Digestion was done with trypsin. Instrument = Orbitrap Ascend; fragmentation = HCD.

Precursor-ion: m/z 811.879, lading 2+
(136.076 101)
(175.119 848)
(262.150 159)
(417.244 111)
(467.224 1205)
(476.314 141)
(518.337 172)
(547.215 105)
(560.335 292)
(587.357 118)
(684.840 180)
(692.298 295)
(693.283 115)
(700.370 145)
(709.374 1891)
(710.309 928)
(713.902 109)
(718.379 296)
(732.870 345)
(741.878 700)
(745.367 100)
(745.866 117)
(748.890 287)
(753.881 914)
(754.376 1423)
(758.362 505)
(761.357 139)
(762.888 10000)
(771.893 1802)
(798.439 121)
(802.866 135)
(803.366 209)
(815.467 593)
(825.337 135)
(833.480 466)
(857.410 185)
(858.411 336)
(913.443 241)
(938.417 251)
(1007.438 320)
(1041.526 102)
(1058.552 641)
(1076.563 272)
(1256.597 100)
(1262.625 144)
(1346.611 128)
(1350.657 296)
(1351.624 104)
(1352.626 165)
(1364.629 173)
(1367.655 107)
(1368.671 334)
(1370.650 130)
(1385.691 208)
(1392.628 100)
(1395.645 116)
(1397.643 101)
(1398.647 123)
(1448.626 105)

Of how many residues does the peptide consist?
Number of residues: 10.

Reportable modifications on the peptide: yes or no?
Yes: a TMTpro tag on the N-terminus and phosphorylation on S3.

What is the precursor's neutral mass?
In daltons, 1621.743, from (m/z − 1.00728) × 2.

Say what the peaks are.
y1 +R at 175.12 | y3 +YE at 467.22 | y5 +QD at 710.31 | y6 +D at 825.34 | y7 +I at 938.42 | b2 +[TMTpro]-GR at 518.34 | b5 +S[Phospho]ID at 913.44 | b9 at 1448.63 | y5-H2O at 692.30 | y5-NH3 at 693.28 | y8-H3PO4 at 1007.44 | b3-H3PO4 at 587.36 | b5-H3PO4 at 815.47 | b7-H3PO4 at 1058.55 | b9-H3PO4 at 1350.66 | parent-H3PO4 2+ at 762.89 | parent-H2O 2+ at 802.87 | parent-NH3 2+ at 803.37 | Imm-Y at 136.08

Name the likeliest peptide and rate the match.
[TMTpro]-GRS[Phospho]IDQDYER - confident

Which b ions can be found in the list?
b2, b5 and b9.

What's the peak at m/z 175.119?
Peak m/z 175.119 -> y1: the last residue (R), charge 1+.

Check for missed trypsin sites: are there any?
Number missed: 1, directly after R2.